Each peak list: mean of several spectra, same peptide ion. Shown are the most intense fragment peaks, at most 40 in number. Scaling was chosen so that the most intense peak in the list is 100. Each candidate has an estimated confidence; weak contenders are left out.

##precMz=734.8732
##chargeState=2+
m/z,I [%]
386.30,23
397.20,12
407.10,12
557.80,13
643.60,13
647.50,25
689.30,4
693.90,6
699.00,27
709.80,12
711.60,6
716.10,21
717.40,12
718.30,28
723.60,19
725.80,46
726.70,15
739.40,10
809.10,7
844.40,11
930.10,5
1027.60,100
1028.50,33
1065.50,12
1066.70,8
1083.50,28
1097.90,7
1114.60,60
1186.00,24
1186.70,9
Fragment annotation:
386.30	y3
557.80	y10 2+
711.60	a8
725.80	prec-H2O 2+
739.40	b8
1027.60	y9
1028.50	y9 13C
1065.50	b11-H2O
1083.50	b11
1114.60	y10
Top candidate: SPVASPSIQTDPNR, fairly high, 90%
Modified residues: none
Formula: C61H101N19O23
Bonds covered: 4 of 13
Source protein: Peroxide stress-activated histidine kinase mak1 (mak1, Q9P7Q7)
Protein's organism: Schizosaccharomyces pombe
Residues whose order the peaks leave open: S1-A4, P6-I8, Q9-D11, P12-R14

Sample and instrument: Derived from Schizosaccharomyces pombe. The data were collected using CID fragmentation. Low-resolution MS/MS; allow 0.5 m/z on fragment masses.